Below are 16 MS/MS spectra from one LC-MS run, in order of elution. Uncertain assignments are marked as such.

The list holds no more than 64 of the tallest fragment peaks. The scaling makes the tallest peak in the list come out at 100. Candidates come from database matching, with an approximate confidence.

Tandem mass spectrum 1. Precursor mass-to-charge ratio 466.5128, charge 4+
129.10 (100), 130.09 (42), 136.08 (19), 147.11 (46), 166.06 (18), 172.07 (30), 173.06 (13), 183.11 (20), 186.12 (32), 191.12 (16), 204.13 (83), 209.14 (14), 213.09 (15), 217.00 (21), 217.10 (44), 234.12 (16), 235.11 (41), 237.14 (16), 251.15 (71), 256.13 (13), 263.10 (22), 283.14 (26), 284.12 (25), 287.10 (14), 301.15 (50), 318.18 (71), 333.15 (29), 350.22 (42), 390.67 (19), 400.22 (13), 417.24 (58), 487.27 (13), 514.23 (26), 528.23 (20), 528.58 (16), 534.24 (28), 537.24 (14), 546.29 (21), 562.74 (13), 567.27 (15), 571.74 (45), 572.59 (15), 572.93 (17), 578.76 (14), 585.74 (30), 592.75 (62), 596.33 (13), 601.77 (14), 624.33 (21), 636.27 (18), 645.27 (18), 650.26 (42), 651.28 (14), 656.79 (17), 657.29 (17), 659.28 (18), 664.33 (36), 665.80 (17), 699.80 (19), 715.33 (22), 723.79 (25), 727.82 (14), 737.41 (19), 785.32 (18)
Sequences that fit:
1) IHVPFKNHIIPDAYAK - 90%
Share of listed intensity explained: 21%; Bonds covered: 5 of 15; Order not fixed by the main ion series: I1-H2, P4-H8, P11-A15
What each peak is:
129.10,y_1-H2O+
251.15,b_2+
147.11,y_1+
350.22,b_3+
130.09,y_1-NH3+
664.33,y_6+
136.08,immonium Y
487.27,b_8++

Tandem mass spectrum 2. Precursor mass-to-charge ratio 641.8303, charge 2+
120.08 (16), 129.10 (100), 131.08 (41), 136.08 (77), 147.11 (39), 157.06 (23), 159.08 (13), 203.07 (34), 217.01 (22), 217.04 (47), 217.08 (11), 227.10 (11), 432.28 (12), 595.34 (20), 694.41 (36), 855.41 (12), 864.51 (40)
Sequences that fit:
1) SDTDGLVYATIK - 99%
Share of listed intensity explained: 67%; Bonds covered: 6 of 11; Order not fixed by the main ion series: S1-D2, T3-D4, G5-L6, A9-I11
What each peak is:
129.10,y_1-H2O+
136.08,immonium Y
864.51,y_8+
147.11,y_1+
694.41,y_6+
203.07,b_2+
595.34,y_5+
432.28,y_4+
217.08,DT internal

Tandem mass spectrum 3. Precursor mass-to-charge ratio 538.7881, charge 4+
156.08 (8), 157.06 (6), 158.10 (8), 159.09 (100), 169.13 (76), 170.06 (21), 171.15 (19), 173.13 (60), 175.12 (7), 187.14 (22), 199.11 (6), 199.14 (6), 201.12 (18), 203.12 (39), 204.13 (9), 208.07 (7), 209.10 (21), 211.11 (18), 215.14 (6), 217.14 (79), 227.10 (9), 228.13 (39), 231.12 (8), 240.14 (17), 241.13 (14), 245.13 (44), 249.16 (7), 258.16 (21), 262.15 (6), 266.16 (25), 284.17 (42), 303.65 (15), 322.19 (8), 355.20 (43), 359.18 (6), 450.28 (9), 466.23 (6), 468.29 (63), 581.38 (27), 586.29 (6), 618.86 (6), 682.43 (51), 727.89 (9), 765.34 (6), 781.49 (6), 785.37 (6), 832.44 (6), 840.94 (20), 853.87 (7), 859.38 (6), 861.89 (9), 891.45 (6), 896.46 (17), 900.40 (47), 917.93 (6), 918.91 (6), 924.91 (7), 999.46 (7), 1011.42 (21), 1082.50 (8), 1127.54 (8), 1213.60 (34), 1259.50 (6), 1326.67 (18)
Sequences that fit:
1) IMVQPEKLSDDDVTILAHK - 99%
Share of listed intensity explained: 40%; Bonds covered: 11 of 18; Order not fixed by the main ion series: I1-M2, V3-Q4, P5-E6, S9-D12, H18-K19
What each peak is:
217.14,a_2+
468.29,y_4+
682.43,y_6+
245.13,b_2+
355.20,y_3+
284.17,y_2+
1213.60,y_11+
581.38,y_5+
266.16,y_2-H2O+
840.94,y_15++
1326.67,y_12+
896.46,y_16-NH3++
727.89,y_13++
450.28,y_4-H2O+
322.19,LAH internal
781.49,y_7+
359.18,MVQ internal
832.44,y_15-NH3++

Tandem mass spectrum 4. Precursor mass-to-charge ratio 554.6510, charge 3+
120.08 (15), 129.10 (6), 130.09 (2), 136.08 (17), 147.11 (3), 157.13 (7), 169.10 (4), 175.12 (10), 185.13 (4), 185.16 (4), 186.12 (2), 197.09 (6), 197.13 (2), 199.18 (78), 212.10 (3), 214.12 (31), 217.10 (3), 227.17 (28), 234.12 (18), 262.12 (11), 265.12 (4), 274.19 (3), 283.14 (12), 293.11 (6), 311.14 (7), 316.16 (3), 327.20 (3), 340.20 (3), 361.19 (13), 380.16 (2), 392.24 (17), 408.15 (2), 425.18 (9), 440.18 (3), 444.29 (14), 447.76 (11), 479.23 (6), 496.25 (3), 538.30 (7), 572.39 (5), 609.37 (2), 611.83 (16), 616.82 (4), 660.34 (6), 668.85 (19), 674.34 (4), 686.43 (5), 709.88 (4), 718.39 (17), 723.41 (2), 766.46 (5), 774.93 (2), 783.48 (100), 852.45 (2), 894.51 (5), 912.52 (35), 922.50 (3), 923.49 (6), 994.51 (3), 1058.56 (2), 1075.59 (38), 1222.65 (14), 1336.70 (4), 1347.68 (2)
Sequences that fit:
1) LIVNFYEPNKGIVR - 99%
Share of listed intensity explained: 88%; Bonds covered: 12 of 13; Order not fixed by the main ion series: G11-I12
What each peak is:
783.48,y_7+
199.18,a_2+
1075.59,y_9+
912.52,y_8+
214.12,VN internal
227.17,b_2+
668.85,y_11++
234.12,NF-CO internal
718.39,y_12++
136.08,immonium Y
392.24,y_7++
611.83,y_10++
120.08,immonium F
1222.65,y_10+
444.29,y_4+
361.19,VNF internal
283.14,FY-CO internal
447.76,y_8-H2O++
262.12,NF internal
175.12,y_1+
425.18,NFY internal
538.30,y_9++
311.14,FY internal
293.11,YE internal
660.34,y_11-NH3++
686.43,y_6+
894.51,y_8-H2O+
766.46,y_7-NH3+
572.39,y_5+
265.12,YE-CO internal
1336.70,y_11+
709.88,y_12-NH3++
274.19,y_2+
340.20,PNK internal
212.10,PN internal
327.20,IVN internal
440.18,FYE internal
774.93,y_13++
186.12,KG internal
609.37,PNKGIV internal
1058.56,y_9-NH3+

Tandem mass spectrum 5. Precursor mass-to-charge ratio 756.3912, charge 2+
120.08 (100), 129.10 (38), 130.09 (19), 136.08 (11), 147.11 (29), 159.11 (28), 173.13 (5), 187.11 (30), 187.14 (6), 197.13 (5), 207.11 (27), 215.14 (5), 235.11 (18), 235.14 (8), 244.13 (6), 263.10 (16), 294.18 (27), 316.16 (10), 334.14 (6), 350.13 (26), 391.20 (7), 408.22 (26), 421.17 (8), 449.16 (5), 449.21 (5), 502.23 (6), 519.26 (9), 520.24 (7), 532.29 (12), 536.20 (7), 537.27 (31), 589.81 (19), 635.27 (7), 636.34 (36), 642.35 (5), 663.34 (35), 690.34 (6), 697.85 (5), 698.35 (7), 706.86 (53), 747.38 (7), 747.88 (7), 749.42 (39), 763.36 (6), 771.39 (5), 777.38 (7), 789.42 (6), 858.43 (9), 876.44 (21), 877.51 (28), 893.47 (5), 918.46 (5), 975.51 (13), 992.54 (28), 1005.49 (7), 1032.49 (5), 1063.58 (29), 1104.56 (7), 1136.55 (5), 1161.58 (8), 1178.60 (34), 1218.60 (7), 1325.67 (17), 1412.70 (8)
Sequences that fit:
1) VSFDADKLVENFK - 99%
Share of listed intensity explained: 90%; Bonds covered: 12 of 12; Order not fixed by the main ion series: none
What each peak is:
120.08,immonium F
706.86,y_12++
749.42,y_6+
129.10,y_1-H2O+
636.34,y_5+
663.34,y_11++
1178.60,y_10+
537.27,y_4+
187.11,b_2+
147.11,y_1+
1063.58,y_9+
877.51,y_7+
992.54,y_8+
159.11,a_2+
207.11,SF-CO internal
294.18,y_2+
350.13,SFD internal
408.22,y_3+
876.44,b_8+
589.81,y_10++
130.09,y_1-NH3+
235.11,SF internal
1325.67,y_11+
263.10,FD internal
975.51,b_9+
532.29,y_9++
316.16,b_3-H2O+
858.43,b_8-H2O+
519.26,y_4-H2O+
1412.70,y_12+
421.17,SFDA internal
1161.58,y_10-NH3+
391.20,y_3-NH3+
1104.56,b_10+
520.24,b_5+
747.88,parent-NH3++
698.35,y_12-NH3++
1218.60,b_11+
747.38,parent-H2O++
635.27,b_6+
502.23,b_5-H2O+
244.13,DK internal
334.14,FDA internal
763.36,b_7+
449.21,b_4+
697.85,y_12-H2O++
449.16,FDAD internal

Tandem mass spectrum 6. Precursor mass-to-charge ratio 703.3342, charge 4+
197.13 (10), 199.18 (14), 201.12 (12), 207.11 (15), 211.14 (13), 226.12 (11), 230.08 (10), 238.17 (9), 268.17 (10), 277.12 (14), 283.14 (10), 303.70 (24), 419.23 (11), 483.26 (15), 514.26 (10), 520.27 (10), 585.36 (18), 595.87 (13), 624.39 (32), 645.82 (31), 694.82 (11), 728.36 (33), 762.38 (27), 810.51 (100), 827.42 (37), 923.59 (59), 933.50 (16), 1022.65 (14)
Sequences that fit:
1) GNKDVVDVFEATTAYM[Oxidation]QYNQTGTNK - 90%
Share of listed intensity explained: 24%; Bonds covered: 6 of 24; Order not fixed by the main ion series: G1-V5, V6-D7, F9-Y18, N19-Q20, G22-K25
What each peak is:
827.42,b_8+
728.36,b_7+
762.38,y_7+
419.23,y_4+
283.14,b_3-NH3+
520.27,y_5+
514.26,b_5+

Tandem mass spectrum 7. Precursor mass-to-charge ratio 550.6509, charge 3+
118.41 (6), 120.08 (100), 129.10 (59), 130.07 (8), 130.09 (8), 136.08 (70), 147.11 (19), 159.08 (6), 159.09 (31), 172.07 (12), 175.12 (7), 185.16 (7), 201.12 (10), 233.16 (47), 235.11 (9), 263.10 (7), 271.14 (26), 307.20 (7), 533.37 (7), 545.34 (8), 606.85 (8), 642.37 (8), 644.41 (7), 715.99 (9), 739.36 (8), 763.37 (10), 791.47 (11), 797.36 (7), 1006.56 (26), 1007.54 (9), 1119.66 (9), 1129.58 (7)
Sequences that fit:
1) FINGVLSQFVLERK - 90%
Share of listed intensity explained: 60%; Bonds covered: 6 of 13; Order not fixed by the main ion series: F1-V5, S7-Q8, L11-R13
What each peak is:
120.08,immonium F
129.10,y_1-H2O+
233.16,a_2+
271.14,NGV internal
1006.56,y_8+
147.11,y_1+
172.07,NG internal
791.47,y_6+
201.12,LS internal
1119.66,y_9+
130.09,y_1-NH3+
545.34,y_4+
644.41,y_5+

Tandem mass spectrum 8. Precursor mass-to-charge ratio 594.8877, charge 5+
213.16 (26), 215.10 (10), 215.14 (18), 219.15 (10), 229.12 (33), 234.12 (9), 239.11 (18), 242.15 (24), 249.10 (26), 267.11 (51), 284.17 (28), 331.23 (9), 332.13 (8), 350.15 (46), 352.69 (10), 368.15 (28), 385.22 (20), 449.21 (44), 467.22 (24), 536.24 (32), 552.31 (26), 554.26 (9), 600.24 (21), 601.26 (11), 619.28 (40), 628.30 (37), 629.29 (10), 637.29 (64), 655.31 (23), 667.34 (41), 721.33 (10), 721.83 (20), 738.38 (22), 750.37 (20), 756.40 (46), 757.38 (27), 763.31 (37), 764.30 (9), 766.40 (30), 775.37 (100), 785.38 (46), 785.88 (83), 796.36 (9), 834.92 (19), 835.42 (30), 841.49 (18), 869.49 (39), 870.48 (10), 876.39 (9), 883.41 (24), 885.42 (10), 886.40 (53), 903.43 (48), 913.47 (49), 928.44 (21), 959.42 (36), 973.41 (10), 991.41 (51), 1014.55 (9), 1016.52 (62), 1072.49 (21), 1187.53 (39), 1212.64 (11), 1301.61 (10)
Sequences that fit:
1) EHTVSTLDLYAEHFDPVLQFNETHK - 90%
Share of listed intensity explained: 56%; Bonds covered: 14 of 24; Order not fixed by the main ion series: E1-H2, L7-D8, L9-D15, N21-E22, H24-K25
What each peak is:
775.37,y_6+
637.29,b_6-H2O+
1016.52,y_8+
886.40,y_7-NH3+
267.11,b_2+
903.43,y_7+
350.15,b_3-H2O+
449.21,b_4-H2O+
619.28,b_16+++
628.30,y_5+
229.12,LD internal
536.24,b_5-H2O+
835.42,y_21+++
368.15,b_3+
284.17,y_2+
757.38,y_6-H2O+
213.16,VL internal
249.10,b_2-H2O+
242.15,LQ internal
883.41,b_8+
467.22,b_4+
655.31,b_6+
928.44,b_16++
385.22,y_3+
750.37,b_7-H2O+
215.14,TL internal
239.11,a_2+
1212.64,y_10+
885.42,y_7-H2O+
554.26,b_5+
Likely also present: VRVNADTIFVDYLTR/3 at m/z 594.66, with y_4+ 552.31, y_5+ 667.34, b_7+ 756.40, b_8+ 869.49, y_7+ 913.47

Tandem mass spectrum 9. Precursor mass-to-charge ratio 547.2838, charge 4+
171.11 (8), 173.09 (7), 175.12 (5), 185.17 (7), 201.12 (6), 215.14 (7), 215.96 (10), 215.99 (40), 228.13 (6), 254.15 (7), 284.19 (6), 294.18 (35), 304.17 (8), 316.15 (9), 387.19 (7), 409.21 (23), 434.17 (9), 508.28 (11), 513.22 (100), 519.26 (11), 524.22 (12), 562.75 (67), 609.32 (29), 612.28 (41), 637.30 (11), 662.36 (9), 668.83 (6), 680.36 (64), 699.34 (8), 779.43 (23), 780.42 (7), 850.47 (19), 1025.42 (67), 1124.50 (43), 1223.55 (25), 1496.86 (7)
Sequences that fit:
1) DRHDLSEDGVVLAVATVDFK - 99%
Share of listed intensity explained: 83%; Bonds covered: 12 of 19; Order not fixed by the main ion series: D1-D4, S6-G9, F19-K20
What each peak is:
513.22,b_9++
562.75,b_10++
1025.42,b_9+
680.36,y_6+
1124.50,b_10+
612.28,b_11++
294.18,y_2+
609.32,y_5+
1223.55,b_11+
779.43,y_7+
409.21,y_3+
850.47,y_8+
524.22,b_4+
508.28,y_4+
637.30,b_5+
662.36,y_6-H2O+
316.15,DLS internal
171.11,AV internal
173.09,AT internal
387.19,ATVD internal
201.12,LS internal
668.83,b_12++
284.19,VLA internal

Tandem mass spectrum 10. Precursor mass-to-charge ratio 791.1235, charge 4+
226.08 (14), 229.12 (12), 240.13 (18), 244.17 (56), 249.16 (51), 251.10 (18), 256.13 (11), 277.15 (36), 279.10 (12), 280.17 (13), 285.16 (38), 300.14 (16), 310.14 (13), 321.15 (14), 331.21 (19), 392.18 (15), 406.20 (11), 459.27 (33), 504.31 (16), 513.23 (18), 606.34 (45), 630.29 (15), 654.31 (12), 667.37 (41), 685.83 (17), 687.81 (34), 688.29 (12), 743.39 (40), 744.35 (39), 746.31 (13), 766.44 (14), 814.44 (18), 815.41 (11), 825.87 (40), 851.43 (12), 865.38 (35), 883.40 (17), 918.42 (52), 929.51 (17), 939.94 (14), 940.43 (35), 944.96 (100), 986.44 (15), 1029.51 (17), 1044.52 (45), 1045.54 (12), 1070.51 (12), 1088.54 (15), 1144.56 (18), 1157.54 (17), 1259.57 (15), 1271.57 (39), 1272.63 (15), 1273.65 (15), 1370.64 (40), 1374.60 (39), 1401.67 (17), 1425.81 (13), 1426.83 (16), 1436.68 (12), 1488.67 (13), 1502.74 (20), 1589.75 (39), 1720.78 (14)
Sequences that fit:
1) EDKEAVENAPSILDYLDDDSQAHFQGVR - 99%
Share of listed intensity explained: 34%; Bonds covered: 14 of 27; Order not fixed by the main ion series: E1-A9, P10-I12, S20-Q21, G26-R28
What each peak is:
606.34,y_5+
743.39,y_6+
825.87,y_14++
744.35,y_13++
1374.60,y_12+
285.16,QGV internal
687.81,y_12++
459.27,y_4+
331.21,y_3+
814.44,y_7+
1144.56,y_10+
883.40,y_15++
1029.51,y_9+
392.18,b_7-H2O++
630.29,y_11++
1259.57,y_11+
1088.54,y_19++
986.44,b_9+
939.94,y_16++
654.31,b_6-H2O+
256.13,APS internal

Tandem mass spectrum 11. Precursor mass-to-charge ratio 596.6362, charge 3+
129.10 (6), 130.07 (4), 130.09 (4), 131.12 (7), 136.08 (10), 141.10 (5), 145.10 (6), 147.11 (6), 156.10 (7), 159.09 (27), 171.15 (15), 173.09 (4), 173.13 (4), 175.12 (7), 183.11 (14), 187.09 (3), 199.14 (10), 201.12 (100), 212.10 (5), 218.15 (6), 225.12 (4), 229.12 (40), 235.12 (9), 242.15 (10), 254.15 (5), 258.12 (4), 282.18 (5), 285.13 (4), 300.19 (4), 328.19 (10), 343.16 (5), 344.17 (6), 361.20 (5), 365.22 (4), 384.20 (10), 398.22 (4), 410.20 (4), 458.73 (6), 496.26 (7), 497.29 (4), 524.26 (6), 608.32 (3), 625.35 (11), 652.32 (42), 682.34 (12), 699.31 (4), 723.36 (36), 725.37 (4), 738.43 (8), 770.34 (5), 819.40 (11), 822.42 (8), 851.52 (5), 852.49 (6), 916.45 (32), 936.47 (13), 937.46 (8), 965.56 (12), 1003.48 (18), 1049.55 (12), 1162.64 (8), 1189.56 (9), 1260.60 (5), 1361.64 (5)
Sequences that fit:
1) DIVVTAWSPHWMFAK - 99%
Share of listed intensity explained: 57%; Bonds covered: 13 of 14; Order not fixed by the main ion series: D1-I2
What each peak is:
201.12,a_2+
229.12,b_2+
916.45,y_7+
159.09,immonium W
1003.48,y_8+
171.15,VV-CO internal
183.11,y_3++
682.34,y_5+
819.40,y_6+
328.19,b_3+
199.14,VV internal
1189.56,y_9+
235.12,PH internal
496.26,y_4+
145.10,TA-CO internal
129.10,y_1-H2O+
147.11,y_1+
218.15,y_2+
458.73,y_7++
1361.64,y_11+
1260.60,y_10+
770.34,PHWMFA internal
130.09,y_1-NH3+
365.22,y_3+
699.31,PHWMF internal
173.09,TA internal
410.20,y_6++
258.12,AW internal
300.19,a_3+
Likely also present: IQVFHLLNVAGAYWR/3 at m/z 596.33, with y_1+ 175.12, b_2+ 242.15, y_2+ 361.20, y_3+ 524.26, b_5+ 625.35, y_5+ 652.32, y_6+ 723.36, b_6+ 738.43, y_7+ 822.42, y_8+ 936.47, b_8+ 965.56, y_9+ 1049.55, y_10+ 1162.64

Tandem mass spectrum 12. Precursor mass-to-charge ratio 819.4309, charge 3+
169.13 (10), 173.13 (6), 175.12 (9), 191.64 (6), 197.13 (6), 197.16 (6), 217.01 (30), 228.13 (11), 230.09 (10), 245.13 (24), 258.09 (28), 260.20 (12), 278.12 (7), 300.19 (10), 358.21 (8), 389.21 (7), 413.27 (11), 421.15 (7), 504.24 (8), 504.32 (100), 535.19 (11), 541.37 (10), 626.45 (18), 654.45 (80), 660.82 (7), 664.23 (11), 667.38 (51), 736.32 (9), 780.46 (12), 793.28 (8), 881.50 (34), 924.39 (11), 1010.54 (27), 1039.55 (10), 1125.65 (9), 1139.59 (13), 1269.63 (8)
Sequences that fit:
1) KLSIVIPC[Carbamidomethyl]YNEEETIYPFLK - 90%
Share of listed intensity explained: 75%; Bonds covered: 9 of 19; Order not fixed by the main ion series: K1-V5, P7-E11, P17-F18, L19-K20
What each peak is:
504.32,y_4+
654.45,b_6+
667.38,y_5+
881.50,y_7+
258.09,PC[Carbamidomethyl] internal
1010.54,y_8+
245.13,PF internal
626.45,a_6+
1139.59,y_9+
780.46,y_6+
260.20,y_2+
413.27,LSIV internal
535.19,PC[Carbamidomethyl]YN internal
664.23,PC[Carbamidomethyl]YNE internal
300.19,SIV internal
230.09,PC[Carbamidomethyl]-CO internal
541.37,b_5+
793.28,PC[Carbamidomethyl]YNEE internal
358.21,PFL internal
421.15,PC[Carbamidomethyl]Y internal

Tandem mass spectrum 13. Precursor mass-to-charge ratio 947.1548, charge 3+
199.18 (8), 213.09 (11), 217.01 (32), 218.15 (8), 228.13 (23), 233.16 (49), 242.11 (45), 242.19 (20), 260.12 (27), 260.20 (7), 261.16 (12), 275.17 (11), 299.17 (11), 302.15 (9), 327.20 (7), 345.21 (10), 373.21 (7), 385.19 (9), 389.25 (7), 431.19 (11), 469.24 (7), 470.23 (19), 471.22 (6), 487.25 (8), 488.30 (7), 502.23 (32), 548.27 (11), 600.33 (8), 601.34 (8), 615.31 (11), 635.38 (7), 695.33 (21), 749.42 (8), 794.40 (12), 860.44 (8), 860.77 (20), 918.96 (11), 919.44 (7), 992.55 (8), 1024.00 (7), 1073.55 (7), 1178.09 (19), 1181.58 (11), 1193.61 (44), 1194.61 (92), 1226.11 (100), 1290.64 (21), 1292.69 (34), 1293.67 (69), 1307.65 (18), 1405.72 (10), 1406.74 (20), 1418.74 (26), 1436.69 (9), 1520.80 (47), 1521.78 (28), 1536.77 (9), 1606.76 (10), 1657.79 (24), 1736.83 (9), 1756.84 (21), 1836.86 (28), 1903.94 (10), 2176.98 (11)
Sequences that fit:
1) FLKPGFEAITEAVEERIDVFGSEGKA - 90%
Share of listed intensity explained: 33%; Bonds covered: 10 of 25; Order not fixed by the main ion series: F1-L2, P4-I9, T10-V13, E15-D18, G21-E23, K25-A26
What each peak is:
1226.11,y_23++
233.16,a_2+
502.23,PGFEA internal
1836.86,y_17+
695.33,y_7+
1290.64,y_12-NH3+
860.77,y_24+++ M+1
1307.65,y_12+
261.16,b_2+
794.40,y_8+
431.19,PGFE internal
275.17,y_3+
548.27,y_6+
918.96,y_17++
615.31,PGFEAI internal
302.15,PGF internal
1436.69,y_13+
218.15,y_2+
860.44,y_24+++
389.25,b_3+
Likely also present: STAINLVSDEINFDILK/2 at m/z 946.51, with b_3+ 260.12, y_2+ 260.20, b_4+ 373.21, b_5+ 487.25, y_4+ 488.30, b_6+ 600.33, y_5+ 635.38, y_6+ 749.42

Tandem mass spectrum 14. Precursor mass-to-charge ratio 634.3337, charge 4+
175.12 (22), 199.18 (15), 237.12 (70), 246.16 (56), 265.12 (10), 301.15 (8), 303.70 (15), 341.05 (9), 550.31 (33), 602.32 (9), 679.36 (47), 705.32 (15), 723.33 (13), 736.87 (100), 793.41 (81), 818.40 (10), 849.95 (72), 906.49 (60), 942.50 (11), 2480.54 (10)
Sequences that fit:
1) TYSAQTALLIDEEVRELLNEAR - 90%
Share of listed intensity explained: 91%; Bonds covered: 10 of 21; Order not fixed by the main ion series: T1-Y2, S3-A7, V14-L17, L18-E20
What each peak is:
736.87,y_12++
793.41,y_13++
849.95,y_14++
237.12,a_2+
906.49,y_15++
246.16,y_2+
679.36,y_11++
550.31,y_9++
175.12,y_1+
705.32,b_7-H2O+
723.33,b_7+
265.12,b_2+
818.40,b_8-H2O+
602.32,y_5+
301.15,AQT internal

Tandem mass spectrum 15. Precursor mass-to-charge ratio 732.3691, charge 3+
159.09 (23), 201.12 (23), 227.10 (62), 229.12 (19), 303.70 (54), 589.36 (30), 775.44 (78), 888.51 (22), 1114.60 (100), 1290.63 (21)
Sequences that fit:
1) LDTNDFFVEPEIWTLLDK - 90%
Share of listed intensity explained: 83%; Bonds covered: 5 of 17; Order not fixed by the main ion series: L1-D2, T3-E9, P10-E11, T14-K18
What each peak is:
1114.60,y_9+
775.44,y_6+
227.10,EP internal
589.36,y_5+
201.12,a_2+
159.09,immonium W
888.51,y_7+
229.12,b_2+

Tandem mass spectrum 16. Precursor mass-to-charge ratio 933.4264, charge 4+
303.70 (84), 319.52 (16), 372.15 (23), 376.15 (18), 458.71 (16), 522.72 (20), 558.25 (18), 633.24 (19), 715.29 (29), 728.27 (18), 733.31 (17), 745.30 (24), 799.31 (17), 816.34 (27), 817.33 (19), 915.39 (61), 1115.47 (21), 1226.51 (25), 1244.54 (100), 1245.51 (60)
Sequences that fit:
1) QGEDSVEAVEAELAAGETQADSIEEIVEVVEGANEN - 60%
What each peak is:
1244.54,b_12+
915.39,b_9+
715.29,y_7-NH3+
816.34,b_8+
1226.51,b_12-H2O+
745.30,b_7+
372.15,EGAN internal
1115.47,b_11+
633.24,y_6+
376.15,y_3+
728.27,b_7-NH3+
799.31,b_8-NH3+

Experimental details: Taxon: Streptococcus mutans serotype C. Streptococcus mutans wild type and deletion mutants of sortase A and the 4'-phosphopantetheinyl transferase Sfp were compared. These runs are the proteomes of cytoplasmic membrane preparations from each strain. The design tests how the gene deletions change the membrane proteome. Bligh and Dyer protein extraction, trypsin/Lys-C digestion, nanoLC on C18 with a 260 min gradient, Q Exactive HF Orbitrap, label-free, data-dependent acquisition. Conditions of this sample: material: cytoplasmic membrane; medium: Terleckyj defined medium; genotype: srtA deletion. The enzyme used for digestion was trypsin. The mass spectrometer was Q Exactive HF.